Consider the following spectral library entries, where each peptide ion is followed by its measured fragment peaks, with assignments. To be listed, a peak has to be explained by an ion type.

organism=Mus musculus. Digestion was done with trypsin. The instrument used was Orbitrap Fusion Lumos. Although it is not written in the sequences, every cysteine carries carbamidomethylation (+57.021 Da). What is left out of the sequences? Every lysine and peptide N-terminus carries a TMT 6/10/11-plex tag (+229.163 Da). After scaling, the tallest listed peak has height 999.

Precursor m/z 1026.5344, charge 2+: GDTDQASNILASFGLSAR
120.081,213(immonium F)  158.093,102(y1-NH3)  175.119,406(y1)  230.171,999(intact tag)  246.156,58(y2)
333.189,73(y3)  363.168,70(internal-ASFG)  402.219,251(b2)  503.267,73(b3)  503.294,85(y5)
618.294,481(b4)  746.354,251(b5)  808.432,80(y8)  817.391,120(b6)  921.514,101(y9)
1000.457,102(b8-H2O)  1018.464,333(b8)  1034.598,113(y10)  1244.637,106(b10)  1306.713,104(y13)
1434.775,126(y14)
How sure: 99%